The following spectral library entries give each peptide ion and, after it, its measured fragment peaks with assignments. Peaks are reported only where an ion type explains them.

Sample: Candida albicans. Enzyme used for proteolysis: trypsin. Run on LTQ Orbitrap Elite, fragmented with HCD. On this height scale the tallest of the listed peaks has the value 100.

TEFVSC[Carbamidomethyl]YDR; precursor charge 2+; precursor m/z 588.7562
(102.056 23) immonium E, (120.082 70) immonium F, (136.077 88) immonium Y, (158.093 26) y1-NH3
(175.120 71) y1, (187.108 7) VS internal, (203.104 100) a2, (231.099 95) b2
(378.169 17) b3, (613.242 12) y4, (700.276 80) y5, (799.345 41) y6
(946.413 65) y7
Confidence: 99%

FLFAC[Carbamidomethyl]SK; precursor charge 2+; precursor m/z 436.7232
(120.082 100) immonium F, (129.103 12) y1-H2O, (130.087 7) y1-NH3, (133.044 9) immonium C(cam)
(147.113 13) y1, (191.119 3) FA-CO internal, (216.135 2) y2-H2O, (219.114 3) FA internal
(233.166 32) a2, (234.146 8) y2, (248.071 2) C[Carbamidomethyl]S internal, (261.161 6) b2
(376.166 2) y3-H2O, (379.146 5) FAC[Carbamidomethyl] internal, (394.177 13) y3, (465.215 11) y4
(612.284 22) y5, (725.368 4) y6
Confidence: 99%

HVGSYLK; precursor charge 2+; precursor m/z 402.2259
(110.072 95) immonium H, (129.103 100) y1-H2O, (130.087 43) y1-NH3, (136.076 27) immonium Y
(147.114 50) y1, (209.141 50) a2, (237.137 27) b2, (260.198 13) y2
(544.253 24) b5, (567.313 28) y5, (666.384 30) y6
Confidence: 90%

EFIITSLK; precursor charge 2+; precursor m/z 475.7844
(102.056 9) a1, (120.082 100) immonium F, (129.103 42) y1-H2O, (130.087 25) y1-NH3
(147.114 51) y1, (171.077 4) TS-H2O internal, (173.130 11) SL-CO internal, (189.088 7) TS internal
(197.129 7) IT-H2O internal, (199.182 42) II-CO internal, (201.125 7) SL internal, (215.140 9) IT internal
(227.177 24) II internal, (242.188 5) y2-H2O, (249.125 61) a2, (259.109 10) b2-H2O
(260.198 23) y2, (277.120 13) b2, (284.162 23) ITS-H2O internal, (302.172 6) ITS internal
(347.231 29) y3, (372.194 6) b3-H2O, (448.279 71) y4, (543.351 5) y5-H2O
(561.364 65) y5, (674.448 29) y6
Confidence: 99%